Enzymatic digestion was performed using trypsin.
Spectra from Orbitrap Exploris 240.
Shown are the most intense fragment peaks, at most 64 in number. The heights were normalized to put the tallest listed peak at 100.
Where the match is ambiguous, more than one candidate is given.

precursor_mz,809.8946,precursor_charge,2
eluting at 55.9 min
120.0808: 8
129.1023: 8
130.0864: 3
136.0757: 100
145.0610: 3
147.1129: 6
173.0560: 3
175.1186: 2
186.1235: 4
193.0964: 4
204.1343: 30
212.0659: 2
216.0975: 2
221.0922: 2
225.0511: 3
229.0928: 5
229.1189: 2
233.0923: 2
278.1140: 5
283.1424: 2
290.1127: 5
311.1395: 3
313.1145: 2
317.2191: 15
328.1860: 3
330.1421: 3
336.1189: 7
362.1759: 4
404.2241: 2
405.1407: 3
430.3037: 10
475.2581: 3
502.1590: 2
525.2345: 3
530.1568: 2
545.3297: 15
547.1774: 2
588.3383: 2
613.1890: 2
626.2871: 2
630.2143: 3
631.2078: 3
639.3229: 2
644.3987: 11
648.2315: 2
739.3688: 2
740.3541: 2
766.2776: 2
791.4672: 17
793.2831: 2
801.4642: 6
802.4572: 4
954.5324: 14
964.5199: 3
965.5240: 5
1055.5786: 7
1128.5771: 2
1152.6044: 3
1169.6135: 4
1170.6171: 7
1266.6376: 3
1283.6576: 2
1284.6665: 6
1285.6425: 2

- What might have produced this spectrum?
  DGYNNTYFVDLLGK - very strong

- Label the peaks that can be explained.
  136.0757 → Y immonium
204.1343 → y2
791.4672 → y7
317.2191 → y3
545.3297 → y5
954.5324 → y8
644.3987 → y6
430.3037 → y4
129.1023 → y1-H2O
120.0808 → F immonium
1055.5786 → y9
336.1189 → b3
147.1129 → y1
278.1140 → int. YN
229.0928 → int. NN
193.0964 → int. GY-CO
186.1235 → y2-H2O
1169.6135 → y10
311.1395 → int. YF
525.2345 → int. YFVD
475.2581 → int. FVDL
130.0864 → y1-NH3
330.1421 → int. NNT
1152.6044 → y10-NH3
328.1860 → int. VDL
173.0560 → b2
1266.6376 → y11-NH3
145.0610 → a2
221.0922 → int. GY
648.2315 → b6-NH3
1283.6576 → y11
229.1189 → int. DL
216.0975 → int. NT
283.1424 → int. YF-CO
547.1774 → b5-NH3